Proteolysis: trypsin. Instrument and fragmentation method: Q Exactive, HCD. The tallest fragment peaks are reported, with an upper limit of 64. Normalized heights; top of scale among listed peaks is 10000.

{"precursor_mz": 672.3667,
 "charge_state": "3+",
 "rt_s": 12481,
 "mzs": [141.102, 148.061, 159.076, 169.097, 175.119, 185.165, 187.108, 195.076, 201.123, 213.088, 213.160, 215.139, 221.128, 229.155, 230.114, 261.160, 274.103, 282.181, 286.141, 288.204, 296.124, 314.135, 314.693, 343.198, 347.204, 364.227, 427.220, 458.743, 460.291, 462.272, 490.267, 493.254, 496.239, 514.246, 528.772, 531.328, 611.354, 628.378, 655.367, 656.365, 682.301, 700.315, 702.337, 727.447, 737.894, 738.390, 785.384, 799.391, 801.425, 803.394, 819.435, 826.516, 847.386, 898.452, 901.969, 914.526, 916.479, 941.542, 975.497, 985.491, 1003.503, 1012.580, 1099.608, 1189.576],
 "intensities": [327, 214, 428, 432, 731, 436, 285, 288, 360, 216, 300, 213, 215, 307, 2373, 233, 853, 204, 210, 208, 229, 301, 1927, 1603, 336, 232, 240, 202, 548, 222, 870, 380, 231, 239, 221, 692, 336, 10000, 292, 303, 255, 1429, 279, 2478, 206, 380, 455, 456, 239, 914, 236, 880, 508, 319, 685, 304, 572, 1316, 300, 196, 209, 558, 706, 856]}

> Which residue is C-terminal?
That is arginine (R).

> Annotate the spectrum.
{"175.119": "y1", "347.204": "y3", "460.291": "y4", "531.328": "y5", "628.378": "y6", "314.693": "y6^2+", "727.447": "y7", "364.227": "y7^2+", "826.516": "y8", "941.542": "y9", "1012.580": "y10", "1099.608": "y11", "230.114": "b2", "343.198": "b3", "490.267": "b4", "803.394": "b7", "916.479": "b8", "1003.503": "b9", "1189.576": "b11", "611.354": "y6-NH3", "462.272": "y9-H2O^2+", "213.088": "b2-NH3", "785.384": "b7-H2O", "985.491": "b9-H2O", "141.102": "internal PA-CO", "159.076": "internal SA", "169.097": "internal PA", "201.123": "internal LS", "215.139": "internal TL", "261.160": "internal IF", "274.103": "internal SAD", "282.181": "internal PAL", "286.141": "internal ADV", "296.124": "internal PDT-H2O", "314.135": "internal PDT", "427.220": "internal PDTL"}

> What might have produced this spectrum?
TQIFPDTLSADVVPALTAR 0.99

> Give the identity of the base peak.
Ion y6 is the peak at m/z 628.378: the last 6 residues (PALTAR), charge 1+.